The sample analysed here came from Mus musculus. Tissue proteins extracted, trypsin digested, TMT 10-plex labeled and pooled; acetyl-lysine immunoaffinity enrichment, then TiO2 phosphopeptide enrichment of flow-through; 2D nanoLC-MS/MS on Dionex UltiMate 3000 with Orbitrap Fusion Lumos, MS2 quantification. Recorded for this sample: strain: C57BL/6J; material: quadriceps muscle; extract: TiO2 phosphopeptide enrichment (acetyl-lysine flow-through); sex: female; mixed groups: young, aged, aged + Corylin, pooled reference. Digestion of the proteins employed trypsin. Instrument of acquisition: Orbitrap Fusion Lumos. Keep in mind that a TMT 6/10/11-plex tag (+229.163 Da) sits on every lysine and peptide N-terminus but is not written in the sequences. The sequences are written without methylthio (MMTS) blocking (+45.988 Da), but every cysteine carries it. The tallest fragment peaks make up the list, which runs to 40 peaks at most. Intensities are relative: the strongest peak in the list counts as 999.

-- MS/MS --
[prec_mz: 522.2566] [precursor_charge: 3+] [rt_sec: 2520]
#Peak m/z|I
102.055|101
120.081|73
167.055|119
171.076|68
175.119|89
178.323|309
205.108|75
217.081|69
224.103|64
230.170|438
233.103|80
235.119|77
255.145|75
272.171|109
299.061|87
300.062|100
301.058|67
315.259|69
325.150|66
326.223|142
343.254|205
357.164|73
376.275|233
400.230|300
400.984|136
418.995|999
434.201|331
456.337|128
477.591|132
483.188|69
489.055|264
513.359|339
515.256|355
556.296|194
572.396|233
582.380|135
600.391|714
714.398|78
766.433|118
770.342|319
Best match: LLGSPGS[Phospho]EDGAPR (firm, 99%)
Chemical formula: C60[13C]4H107N17[15N]O25P
Theoretical neutral mass: 1563.7497 Da
Source protein: (3R)-3-hydroxyacyl-CoA dehydrogenase (Hsd17b8, P50171)
Residues: 52-64
Protein's organism: Mus musculus
Peak identities:
mz,ion
102.06,imm E
175.12,y1
230.17,whole tag
255.15,y2-NH3
272.17,y2
315.26,a1
343.25,b1
357.16,y7-H3PO4^2+
400.23,y4
434.20,y9-H3PO4^2+
456.34,b2
483.19,y9^2+
513.36,b3
515.26,y5
572.40,a4
582.38,b4-H2O
600.39,b4
770.34,y8-H3PO4